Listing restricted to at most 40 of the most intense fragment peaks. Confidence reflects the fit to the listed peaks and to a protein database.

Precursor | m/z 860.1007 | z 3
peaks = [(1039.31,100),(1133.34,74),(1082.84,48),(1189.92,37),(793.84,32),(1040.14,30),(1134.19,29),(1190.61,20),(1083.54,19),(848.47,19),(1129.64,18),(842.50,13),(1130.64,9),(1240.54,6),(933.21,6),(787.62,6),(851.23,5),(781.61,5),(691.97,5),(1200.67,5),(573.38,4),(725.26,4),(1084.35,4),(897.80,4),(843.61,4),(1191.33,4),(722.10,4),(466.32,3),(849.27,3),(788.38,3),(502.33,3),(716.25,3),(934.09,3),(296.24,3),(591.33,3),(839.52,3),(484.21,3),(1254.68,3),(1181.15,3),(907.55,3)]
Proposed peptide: VTITSPDAGQIIKGDEDISFEGSAK - 99%
Elemental formula: C111H180N28O42
Theoretical neutral mass: 2577.2810 Da
Error: -0.3 ppm
Explained intensity: 65%
Bonds covered: 10 of 24
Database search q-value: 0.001
Neutral mass: 2577.280 Da
Order taken from the database: V1-T2, P6-D7, Q10-I11, I12-K13, G14-I18, S19-K25
Peak identities:
296.24	b3-H2O
484.21	b5-H2O
502.33	b5
725.26	y7
793.84	y23+++
842.50	b9
843.61	b9 isotope
897.80	y17++
933.21	y18++
1039.31	y20++
1082.84	y21++
1083.54	b11
1084.35	b11 isotope
1133.34	y22++
1189.92	y23++
1254.68	y12

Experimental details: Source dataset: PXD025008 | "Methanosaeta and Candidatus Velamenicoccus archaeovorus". Metaproteomics of a methanogenic limonene-degrading enrichment culture containing Methanosaeta and the Omnitrophica (OP3) epibiont Candidatus Velamenicoccus archaeovorus, to study its predatory metabolism. Two replicate cultures were split by differential centrifugation into three cell fractions (10kS cells, 100S aggregates, 100S cells), each separated by SDS-PAGE into 10 gel slices. Recorded for this sample: run type: fraction series; organism: Methanosaeta and Candidatus Velamenicoccus archaeovorus (enrichment culture); material: cells; medium: methanogenic medium with limonene as carbon source; fraction: gel slice 10. The protease used was trypsin. Run on LTQ Orbitrap Velos, fragmented with CID. The fragment scans are low resolution (about ±0.5 m/z).